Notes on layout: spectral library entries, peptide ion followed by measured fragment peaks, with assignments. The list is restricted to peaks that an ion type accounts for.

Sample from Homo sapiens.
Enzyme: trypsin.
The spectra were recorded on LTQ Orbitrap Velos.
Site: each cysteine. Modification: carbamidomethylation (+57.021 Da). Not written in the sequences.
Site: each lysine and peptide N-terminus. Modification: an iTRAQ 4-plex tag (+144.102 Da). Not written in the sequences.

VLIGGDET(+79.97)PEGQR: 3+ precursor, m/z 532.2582
586.295 (100.0) <y5>;
175.119 (71.6) <y1>;
489.241 (61.3) <y4>;
360.199 (57.1) <y3>;
293.651 (54.1) <y5(2+)>;
699.417 (47.7) <b6>;
357.263 (47.2) <b2>;
145.108 (43.3) <intact tag>;
470.347 (39.9) <b3>;
669.332 (31.0) <y6-H3PO4>;
244.178 (23.3) <b1>;
527.368 (21.1) <b4>;
584.391 (17.0) <b5>;
335.169 (16.5) <y6-H3PO4(2+)>;
471.232 (14.9) <y4-H2O>;
158.092 (13.6) <y1-NH3>;
499.600 (13.1) <parent-H3PO4(3+)>;
102.055 (12.7) <immonium E>;
442.352 (12.2) <a3>;
227.102 (11.7) <internal PE>;
199.108 (11.4) <internal PE-CO>;
112.087 (8.9) <immonium R-NH3>;
286.152 (8.7) <y2-NH3>
Estimated probability: 99%